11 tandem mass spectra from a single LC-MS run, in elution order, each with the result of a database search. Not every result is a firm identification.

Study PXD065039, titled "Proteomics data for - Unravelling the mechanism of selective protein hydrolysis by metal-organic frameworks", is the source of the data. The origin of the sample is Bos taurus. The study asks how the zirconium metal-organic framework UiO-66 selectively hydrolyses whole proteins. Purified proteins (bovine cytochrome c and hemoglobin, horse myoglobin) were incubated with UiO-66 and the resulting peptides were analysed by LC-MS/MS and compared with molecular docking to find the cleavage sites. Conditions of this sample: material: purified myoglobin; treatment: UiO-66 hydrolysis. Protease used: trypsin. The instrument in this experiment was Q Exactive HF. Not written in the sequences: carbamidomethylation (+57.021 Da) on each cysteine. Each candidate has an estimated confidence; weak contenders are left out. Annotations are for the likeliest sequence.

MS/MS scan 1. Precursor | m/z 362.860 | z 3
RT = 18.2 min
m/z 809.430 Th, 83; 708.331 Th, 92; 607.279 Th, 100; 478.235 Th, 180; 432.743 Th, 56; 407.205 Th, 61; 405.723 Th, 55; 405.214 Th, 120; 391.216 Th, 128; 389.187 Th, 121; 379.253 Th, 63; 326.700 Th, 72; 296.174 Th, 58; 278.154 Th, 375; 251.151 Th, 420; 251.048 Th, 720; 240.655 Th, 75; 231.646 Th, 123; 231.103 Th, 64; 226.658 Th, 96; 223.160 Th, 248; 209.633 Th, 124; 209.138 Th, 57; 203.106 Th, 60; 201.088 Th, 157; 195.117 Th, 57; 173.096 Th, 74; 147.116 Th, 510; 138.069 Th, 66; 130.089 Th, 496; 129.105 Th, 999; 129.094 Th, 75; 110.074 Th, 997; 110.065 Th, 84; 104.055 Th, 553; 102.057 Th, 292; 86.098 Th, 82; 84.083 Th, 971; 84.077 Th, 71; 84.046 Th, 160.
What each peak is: y1 (147.116) | y2 (278.154) | y4 (478.235) | y5 (607.279) | y6 (708.331) | b2 (251.151) | b3 (379.253) | b4(2+) (240.655) | b7 (809.430) | b7(2+) (405.214) | y1-18 (129.105) | y1-17 (130.089) | y3-18 (389.187) | b4-18(2+) (231.646) | a2 (223.160) | EA internal (201.088) | Imm-K-17 (84.083) | Imm-L/I (86.098) | Imm-E (102.057) | Imm-M (104.055) | Imm-H (110.074)
Suggested sequence: HLKTEAEMK
Confidence: 99%
Matched intensity: 77%
Cleavages seen: 6 of 8

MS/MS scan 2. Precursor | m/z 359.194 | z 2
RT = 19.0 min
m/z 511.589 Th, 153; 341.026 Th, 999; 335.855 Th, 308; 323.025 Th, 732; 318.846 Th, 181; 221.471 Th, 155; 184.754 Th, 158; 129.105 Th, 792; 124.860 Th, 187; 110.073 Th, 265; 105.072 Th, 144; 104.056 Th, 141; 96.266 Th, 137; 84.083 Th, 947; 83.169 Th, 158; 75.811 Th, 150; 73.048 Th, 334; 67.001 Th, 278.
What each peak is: none made
Suggested sequence: KLSDPGT
Confidence: 60%

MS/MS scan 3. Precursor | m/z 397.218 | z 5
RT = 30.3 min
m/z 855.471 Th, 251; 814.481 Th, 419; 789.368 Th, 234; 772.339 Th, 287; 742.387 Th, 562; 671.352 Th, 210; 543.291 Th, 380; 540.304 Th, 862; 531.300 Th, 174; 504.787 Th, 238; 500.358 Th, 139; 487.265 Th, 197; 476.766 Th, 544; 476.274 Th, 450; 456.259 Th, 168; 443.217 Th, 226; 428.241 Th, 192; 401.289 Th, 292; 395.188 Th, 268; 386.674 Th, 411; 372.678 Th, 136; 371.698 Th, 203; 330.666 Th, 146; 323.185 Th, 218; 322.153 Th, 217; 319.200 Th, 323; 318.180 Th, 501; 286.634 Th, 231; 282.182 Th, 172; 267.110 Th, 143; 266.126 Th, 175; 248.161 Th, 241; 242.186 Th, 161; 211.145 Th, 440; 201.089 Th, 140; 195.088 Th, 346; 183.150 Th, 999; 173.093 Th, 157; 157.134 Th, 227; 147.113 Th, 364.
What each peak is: y1 (147.113) | y2 (248.161) | y3 (319.200) | y4 (456.259) | y5 (543.291) | y6 (671.352) | y7 (742.387) | y7(2+) (371.698) | y8 (855.471) | y8(2+) (428.241) | y9(2+) (476.766) | y9(3+) (318.180) | b3 (323.185) | b6(2+) (330.666) | b7 (789.368) | b7(2+) (395.188) | b4-17 (443.217) | b5-17(2+) (286.634) | b6-17(2+) (322.153) | b7-17 (772.339) | b7-17(2+) (386.674) | AT internal (173.093) | PL-28 internal (183.150) | GH internal (195.088) | EA internal (201.089) | PL internal (211.145) | LK internal (242.186) | HE internal (267.110) | PLA internal (282.182)
Suggested sequence: KGHHEAELKPLAQSHATK
Confidence: 99%
Matched intensity: 73%
Cleavages seen: 12 of 17
Protein match: Myoglobin (MB, P68082)
Protein positions: 80-97
Species: Equus caballus

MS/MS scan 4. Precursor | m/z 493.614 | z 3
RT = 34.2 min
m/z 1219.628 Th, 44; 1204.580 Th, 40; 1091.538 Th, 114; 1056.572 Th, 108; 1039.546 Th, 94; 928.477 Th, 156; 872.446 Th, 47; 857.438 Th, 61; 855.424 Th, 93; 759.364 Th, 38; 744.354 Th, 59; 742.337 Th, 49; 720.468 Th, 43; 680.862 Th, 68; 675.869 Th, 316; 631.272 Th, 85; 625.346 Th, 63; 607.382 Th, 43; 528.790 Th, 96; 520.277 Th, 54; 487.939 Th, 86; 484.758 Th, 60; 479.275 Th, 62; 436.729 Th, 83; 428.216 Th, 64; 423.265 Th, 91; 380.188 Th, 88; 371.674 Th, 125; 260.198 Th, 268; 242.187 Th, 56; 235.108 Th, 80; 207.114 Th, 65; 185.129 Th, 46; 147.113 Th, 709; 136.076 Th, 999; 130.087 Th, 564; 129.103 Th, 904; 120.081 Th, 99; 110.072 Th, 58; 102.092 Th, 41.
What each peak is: y1 (147.113) | y2 (260.198) | y3 (423.265) | y5 (607.382) | y6 (720.468) | y10(2+) (625.346) | y11(2+) (675.869) | b6 (759.364) | b6(2+) (380.188) | b7 (872.446) | b7(2+) (436.729) | b9 (1056.572) | b9(2+) (528.790) | b10 (1219.628) | y1-18 (129.103) | y1-17 (130.087) | y2-18 (242.187) | b6-17 (742.337) | b6-17(2+) (371.674) | b7-17 (855.424) | b7-17(2+) (428.216) | b8-17(2+) (484.758) | b9-17 (1039.546) | b9-17(2+) (520.277) | precursor-17(3+) (487.939) | IA internal (185.129) | AY-28 internal (207.114) | AY internal (235.108) | Imm-Y (136.076)
Suggested sequence: KTEREDLIAYLK
Confidence: 99%
Matched intensity: 86%
Cleavages seen: 7 of 11
Protein match: Cytochrome c (CYCS, P00004)
Protein positions: 89-100
Species: Equus caballus

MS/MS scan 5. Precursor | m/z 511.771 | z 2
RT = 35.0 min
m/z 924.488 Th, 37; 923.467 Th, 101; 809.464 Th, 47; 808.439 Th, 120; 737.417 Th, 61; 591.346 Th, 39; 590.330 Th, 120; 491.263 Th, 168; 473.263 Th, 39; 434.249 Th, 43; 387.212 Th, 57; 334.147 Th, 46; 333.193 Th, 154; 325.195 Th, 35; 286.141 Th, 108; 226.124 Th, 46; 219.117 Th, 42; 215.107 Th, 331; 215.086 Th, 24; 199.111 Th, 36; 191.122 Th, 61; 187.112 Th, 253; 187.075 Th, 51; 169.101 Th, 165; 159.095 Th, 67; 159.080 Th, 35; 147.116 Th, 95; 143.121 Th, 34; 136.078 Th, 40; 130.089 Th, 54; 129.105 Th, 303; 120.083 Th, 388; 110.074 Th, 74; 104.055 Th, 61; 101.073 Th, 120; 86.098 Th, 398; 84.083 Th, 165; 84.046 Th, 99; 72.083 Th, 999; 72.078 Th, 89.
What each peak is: y1 (147.116) | y2 (333.193) | y4 (491.263) | y5 (590.330) | y7 (808.439) | y8 (923.467) | b3 (286.141) | y1-17 (130.089) | Imm-V (72.083) | Imm-F (120.083)
Suggested sequence: VDAFVGTWK
Confidence: 99%
Matched intensity: 44%
Cleavages seen: 7 of 8

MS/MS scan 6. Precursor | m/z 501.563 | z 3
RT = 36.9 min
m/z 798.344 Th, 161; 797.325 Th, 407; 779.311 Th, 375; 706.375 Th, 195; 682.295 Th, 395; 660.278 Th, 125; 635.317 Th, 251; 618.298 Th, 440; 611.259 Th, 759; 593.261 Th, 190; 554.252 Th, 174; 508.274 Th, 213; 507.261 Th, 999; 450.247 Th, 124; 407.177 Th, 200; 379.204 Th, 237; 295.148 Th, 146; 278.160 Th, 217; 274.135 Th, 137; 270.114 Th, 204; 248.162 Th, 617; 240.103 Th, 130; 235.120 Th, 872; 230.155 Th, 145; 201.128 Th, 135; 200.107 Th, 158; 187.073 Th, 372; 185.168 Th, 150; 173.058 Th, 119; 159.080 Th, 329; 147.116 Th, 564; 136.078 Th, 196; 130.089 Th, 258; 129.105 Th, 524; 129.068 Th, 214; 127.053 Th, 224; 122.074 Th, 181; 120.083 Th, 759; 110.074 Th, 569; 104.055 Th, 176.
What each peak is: y1 (147.116) | y2 (248.162) | y3 (379.204) | y5 (507.261) | y6 (635.317) | b2 (235.120) | b6 (611.259) | b7 (682.295) | b8 (797.325) | y6-17 (618.298) | b3-18 (274.135) | b8-18 (779.311) | GD internal (173.058) | AD internal (187.073) | Imm-M (104.055) | Imm-H (110.074) | Imm-F (120.083)
Suggested sequence: HPGDFGADAQGAMTK
Confidence: 99%
Matched intensity: 64%
Cleavages seen: 9 of 14
Protein match: Myoglobin (MB, P68082)
Protein positions: 120-134
Species: Equus caballus

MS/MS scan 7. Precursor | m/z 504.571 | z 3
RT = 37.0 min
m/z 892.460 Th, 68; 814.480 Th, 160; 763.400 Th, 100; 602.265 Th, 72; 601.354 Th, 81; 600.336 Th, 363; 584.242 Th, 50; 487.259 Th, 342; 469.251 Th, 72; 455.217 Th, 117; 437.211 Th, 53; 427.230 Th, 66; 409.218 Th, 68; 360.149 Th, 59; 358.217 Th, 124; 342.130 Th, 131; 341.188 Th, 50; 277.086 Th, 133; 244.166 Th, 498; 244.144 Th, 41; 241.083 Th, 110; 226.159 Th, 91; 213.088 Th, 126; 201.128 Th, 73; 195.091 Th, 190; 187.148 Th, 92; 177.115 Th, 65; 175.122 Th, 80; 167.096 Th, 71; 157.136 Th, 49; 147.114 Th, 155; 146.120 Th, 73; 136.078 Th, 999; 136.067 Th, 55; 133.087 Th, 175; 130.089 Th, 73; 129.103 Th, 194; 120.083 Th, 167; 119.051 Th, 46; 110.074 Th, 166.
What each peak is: y1 (147.114) | y2 (244.166) | y5 (600.336) | y6 (763.400) | y1-18 (129.103) | y1-17 (130.089) | b2-18 (241.083) | b3-18 (342.130) | b4-18 (455.217) | M(+15.99)E internal (277.086) | Imm-Y (136.078)
Suggested sequence: EETLM(+15.99)EYLENPK
Confidence: 90%
Matched intensity: 50%
Cleavages seen: 4 of 11

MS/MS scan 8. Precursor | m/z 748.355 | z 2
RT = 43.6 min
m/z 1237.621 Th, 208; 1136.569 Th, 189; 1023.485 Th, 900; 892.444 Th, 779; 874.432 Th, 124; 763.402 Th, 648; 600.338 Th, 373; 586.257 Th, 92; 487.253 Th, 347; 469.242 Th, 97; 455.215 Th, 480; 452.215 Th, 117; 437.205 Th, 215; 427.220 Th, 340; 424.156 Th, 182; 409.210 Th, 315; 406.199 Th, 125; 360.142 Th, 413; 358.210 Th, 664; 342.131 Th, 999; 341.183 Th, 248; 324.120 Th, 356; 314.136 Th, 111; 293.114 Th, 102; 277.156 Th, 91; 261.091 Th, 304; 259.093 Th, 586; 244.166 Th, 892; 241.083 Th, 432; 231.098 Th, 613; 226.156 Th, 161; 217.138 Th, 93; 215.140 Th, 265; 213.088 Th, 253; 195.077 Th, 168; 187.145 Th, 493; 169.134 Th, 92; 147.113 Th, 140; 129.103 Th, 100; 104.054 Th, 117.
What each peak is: y1 (147.113) | y2 (244.166) | y3 (358.210) | y4 (487.253) | y5 (600.338) | y6 (763.402) | y7 (892.444) | y8 (1023.485) | y9 (1136.569) | y10 (1237.621) | b2 (259.093) | b3 (360.142) | y1-18 (129.103) | y2-18 (226.156) | y3-17 (341.183) | y4-18 (469.242) | y7-18 (874.432) | b2-18 (241.083) | b3-18 (342.131) | b4-18 (455.215) | b5-18 (586.257) | a2 (231.098) | TL-28 internal (187.145) | TL internal (215.140) | ME internal (261.091) | YL internal (277.156) | EY internal (293.114) | EYL internal (406.199) | MEY internal (424.156) | Imm-M (104.054)
Suggested sequence: EETLMEYLENPK
Confidence: 99%
Matched intensity: 84%
Cleavages seen: 10 of 11

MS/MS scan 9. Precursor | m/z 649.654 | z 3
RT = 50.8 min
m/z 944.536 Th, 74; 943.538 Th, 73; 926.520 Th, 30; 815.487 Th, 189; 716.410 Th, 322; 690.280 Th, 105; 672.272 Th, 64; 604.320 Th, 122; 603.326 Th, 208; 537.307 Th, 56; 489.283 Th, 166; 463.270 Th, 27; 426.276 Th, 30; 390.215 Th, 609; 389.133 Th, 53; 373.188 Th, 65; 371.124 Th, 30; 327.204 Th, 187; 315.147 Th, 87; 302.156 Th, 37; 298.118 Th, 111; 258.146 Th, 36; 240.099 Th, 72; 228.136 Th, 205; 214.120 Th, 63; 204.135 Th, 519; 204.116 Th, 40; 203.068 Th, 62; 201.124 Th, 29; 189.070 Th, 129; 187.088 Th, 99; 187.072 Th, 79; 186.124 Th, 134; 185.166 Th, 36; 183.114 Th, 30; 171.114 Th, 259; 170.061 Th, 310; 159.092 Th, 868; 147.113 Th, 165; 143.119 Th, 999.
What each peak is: y1 (147.113) | y2 (204.135) | y3 (390.215) | y4 (489.283) | y5 (603.326) | y6 (716.410) | y7 (815.487) | y8 (943.538) | b2 (189.070) | b3 (302.156) | b7 (690.280) | y2-18 (186.124) | y3-17 (373.188) | y8-17 (926.520) | b7-18 (672.272) | GL-28 internal (143.119) | GL internal (171.114) | LS-18 internal (183.114) | GE internal (187.072) | LS internal (201.124) | SD internal (203.068) | NV internal (214.120) | QV internal (228.136) | GLS internal (258.146) | WQ internal (315.147) | VLN internal (327.204) | SDGE internal (389.133) | VLNV internal (426.276) | Imm-W (159.092) | y8+i (944.536)
Suggested sequence: MGLSDGEWQQVLNVWGK
Confidence: 99%
Matched intensity: 87%
Cleavages seen: 11 of 16
Protein match: Myoglobin (MB, P68082)
Protein positions: 1-17
Species: Equus caballus

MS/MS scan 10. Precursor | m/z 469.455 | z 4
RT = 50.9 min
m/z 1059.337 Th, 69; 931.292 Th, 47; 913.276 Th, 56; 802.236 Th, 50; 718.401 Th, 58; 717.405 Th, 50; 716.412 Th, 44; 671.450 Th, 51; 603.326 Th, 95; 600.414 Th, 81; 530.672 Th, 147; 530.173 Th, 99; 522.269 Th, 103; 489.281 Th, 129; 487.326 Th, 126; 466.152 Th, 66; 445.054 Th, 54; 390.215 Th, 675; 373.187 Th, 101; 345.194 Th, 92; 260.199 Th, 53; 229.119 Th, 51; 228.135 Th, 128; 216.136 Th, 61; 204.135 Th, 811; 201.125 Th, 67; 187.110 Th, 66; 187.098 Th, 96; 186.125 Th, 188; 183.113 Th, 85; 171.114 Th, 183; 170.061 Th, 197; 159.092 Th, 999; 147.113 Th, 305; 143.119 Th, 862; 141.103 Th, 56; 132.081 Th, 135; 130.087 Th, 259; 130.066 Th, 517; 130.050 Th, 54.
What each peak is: none made
Suggested sequence: no confident match

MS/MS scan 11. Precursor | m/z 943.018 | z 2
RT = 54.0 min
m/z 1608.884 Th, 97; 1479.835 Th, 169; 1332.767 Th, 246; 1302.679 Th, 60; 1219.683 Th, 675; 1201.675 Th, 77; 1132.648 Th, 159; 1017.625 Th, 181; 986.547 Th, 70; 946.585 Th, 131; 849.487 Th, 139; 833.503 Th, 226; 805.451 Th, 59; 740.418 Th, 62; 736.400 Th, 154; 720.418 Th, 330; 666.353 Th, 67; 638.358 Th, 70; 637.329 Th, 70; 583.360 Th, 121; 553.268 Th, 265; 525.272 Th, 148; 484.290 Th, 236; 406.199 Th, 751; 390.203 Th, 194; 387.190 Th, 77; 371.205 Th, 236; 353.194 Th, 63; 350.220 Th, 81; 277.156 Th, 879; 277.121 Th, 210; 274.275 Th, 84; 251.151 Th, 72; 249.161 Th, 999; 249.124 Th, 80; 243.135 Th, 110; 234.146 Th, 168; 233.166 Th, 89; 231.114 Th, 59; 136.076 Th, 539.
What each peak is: y2 (234.146) | y3 (371.205) | y4 (484.290) | y5 (583.360) | y6 (720.418) | y7 (833.503) | y8 (946.585) | y9 (1017.625) | y10 (1132.648) | y11 (1219.683) | y12 (1332.767) | y13 (1479.835) | y13(2+) (740.418) | y14 (1608.884) | b2 (277.156) | b3 (406.199) | b4 (553.268) | b5 (666.353) | b11 (1302.679) | y3-18 (353.194) | y11-18 (1201.675) | a2 (249.161) | a4 (525.272) | a5 (638.358) | LE internal (243.135) | EF-28 internal (249.124) | IH internal (251.151) | EF internal (277.121) | IHV internal (350.220) | ISDA internal (387.190) | LEF internal (390.203) | Imm-Y (136.076)
Suggested sequence: YLEFISDAIIHVLHSK
Confidence: 99%
Matched intensity: 92%
Cleavages seen: 13 of 15
Protein match: Myoglobin (MB, P68082)
Protein positions: 104-119
Species: Equus caballus